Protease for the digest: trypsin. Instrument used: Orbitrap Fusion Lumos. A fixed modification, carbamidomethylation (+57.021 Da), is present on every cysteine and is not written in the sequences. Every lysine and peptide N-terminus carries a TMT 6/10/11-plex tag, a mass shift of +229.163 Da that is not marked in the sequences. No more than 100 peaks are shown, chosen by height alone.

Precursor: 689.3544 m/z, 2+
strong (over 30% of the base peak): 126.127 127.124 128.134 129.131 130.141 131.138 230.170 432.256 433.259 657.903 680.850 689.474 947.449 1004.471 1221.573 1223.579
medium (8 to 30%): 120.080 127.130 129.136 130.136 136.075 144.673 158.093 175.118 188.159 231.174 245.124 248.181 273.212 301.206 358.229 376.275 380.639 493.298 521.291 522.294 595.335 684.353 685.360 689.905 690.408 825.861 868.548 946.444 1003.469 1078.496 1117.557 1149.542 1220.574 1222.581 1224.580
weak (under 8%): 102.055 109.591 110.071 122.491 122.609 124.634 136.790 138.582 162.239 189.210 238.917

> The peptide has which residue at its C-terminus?
Arginine, written R.

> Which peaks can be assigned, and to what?
y1 175.118
y4 432.256
b1 301.206
b2 358.229
b3 521.291
b4 684.353
b6 946.444
b7 1003.469
y1-NH3 158.093
y2-NH3 245.124
a1 273.212
a3 493.298
imm. F 120.080
imm. Y 136.075
intact tag 230.170
reporter 126.127
reporter 127.124
reporter 127.130
reporter 128.134
reporter 129.131
reporter 129.136
reporter 130.136
reporter 130.141
reporter 131.138
intact tag 13C 231.174
y4 13C 433.259
b3 13C 522.294
b4 13C 685.360

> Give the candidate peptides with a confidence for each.
AGYYFDGISR (0.99)

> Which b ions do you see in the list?
b1, b2, b3, b4, b6 and b7.

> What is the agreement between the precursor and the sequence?
The expected m/z is 689.3537, making the error +1.1 ppm.

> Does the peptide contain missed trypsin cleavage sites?
Missed cleavages: none.